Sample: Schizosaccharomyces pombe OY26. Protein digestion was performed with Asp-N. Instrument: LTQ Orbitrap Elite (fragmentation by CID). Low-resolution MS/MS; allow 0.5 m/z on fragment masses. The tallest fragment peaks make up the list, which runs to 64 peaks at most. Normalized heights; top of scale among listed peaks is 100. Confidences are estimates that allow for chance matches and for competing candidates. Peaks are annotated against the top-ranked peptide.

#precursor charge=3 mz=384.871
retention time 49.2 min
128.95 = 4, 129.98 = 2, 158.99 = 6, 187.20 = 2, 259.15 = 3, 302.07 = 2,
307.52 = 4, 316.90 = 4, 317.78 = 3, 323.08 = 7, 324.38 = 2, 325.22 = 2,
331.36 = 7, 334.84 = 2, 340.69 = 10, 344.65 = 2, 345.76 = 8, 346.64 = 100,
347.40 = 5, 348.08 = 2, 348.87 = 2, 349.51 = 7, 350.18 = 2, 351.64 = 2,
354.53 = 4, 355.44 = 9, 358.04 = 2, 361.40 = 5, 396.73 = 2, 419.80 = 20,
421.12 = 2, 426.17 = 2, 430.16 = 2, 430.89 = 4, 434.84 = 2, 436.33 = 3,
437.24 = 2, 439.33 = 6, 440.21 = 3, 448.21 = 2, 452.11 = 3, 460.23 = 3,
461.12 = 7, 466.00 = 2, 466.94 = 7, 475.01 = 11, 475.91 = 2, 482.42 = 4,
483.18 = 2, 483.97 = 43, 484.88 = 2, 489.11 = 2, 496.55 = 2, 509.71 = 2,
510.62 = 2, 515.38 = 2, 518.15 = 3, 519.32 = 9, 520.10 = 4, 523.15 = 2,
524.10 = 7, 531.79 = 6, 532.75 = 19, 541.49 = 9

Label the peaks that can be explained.
- y6 2+, 419.80
- y7 2+ +K, 483.97
- y8 2+ +A, 519.32
- b8 2+, 532.75
- b8 3+, 355.44
- y5 2+ or y8 3+, 346.64

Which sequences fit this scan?
1. DAKFRKMWA, very strong, 99%

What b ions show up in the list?
b8.

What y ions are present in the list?
y6, y7 and y8.

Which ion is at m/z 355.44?
Identity of m/z 355.44: b8 3+ - the first 8 residues (DAKFRKMW), charge 3+.